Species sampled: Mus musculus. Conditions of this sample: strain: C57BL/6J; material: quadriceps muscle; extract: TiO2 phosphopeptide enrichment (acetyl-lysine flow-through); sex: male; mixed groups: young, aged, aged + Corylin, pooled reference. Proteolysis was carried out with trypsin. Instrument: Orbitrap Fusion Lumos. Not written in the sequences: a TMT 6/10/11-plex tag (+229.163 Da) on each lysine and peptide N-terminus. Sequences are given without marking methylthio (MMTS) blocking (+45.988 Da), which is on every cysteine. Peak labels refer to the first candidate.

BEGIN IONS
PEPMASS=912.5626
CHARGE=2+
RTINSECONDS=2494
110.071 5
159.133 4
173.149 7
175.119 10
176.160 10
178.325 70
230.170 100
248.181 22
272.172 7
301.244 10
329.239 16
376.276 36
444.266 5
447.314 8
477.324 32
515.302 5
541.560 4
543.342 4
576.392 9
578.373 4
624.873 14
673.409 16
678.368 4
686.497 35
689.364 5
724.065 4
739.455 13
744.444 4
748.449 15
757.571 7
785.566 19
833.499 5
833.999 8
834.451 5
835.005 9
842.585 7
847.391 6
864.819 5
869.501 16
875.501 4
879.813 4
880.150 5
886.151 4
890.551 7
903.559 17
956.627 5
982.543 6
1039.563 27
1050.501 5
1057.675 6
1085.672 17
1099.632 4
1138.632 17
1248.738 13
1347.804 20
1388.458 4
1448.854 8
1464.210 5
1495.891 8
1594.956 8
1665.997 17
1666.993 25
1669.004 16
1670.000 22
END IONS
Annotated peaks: y1 at 376.276; y2 at 477.324; y3 at 576.392; y4 at 739.455; y6 at 982.543; y7 at 1039.563; y8 at 1138.632; y9 at 1495.891; y9++ at 748.449; b1 at 329.239; b2 at 686.497; b3 at 785.566; b4 at 842.585; b5 at 956.627; b6 at 1085.672; b6++ at 543.342; b7 at 1248.738; b7++ at 624.873; b8 at 1347.804; b9 at 1448.854; a1 at 301.244; a3 at 757.571; a6 at 1057.675; prec-H2O++ at 903.559; tag ion at 230.170
Peptide matches: {"VKVGNEYVTK": "very strong, 99%"}
Molecular formula: C75[13C]12H145N16[15N]3O22
Calculated monoisotopic mass: 1823.1125 Da
Cleavages seen: 9 of 9
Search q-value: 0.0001
Measured neutral mass: 1823.111 Da
Order taken from the database: none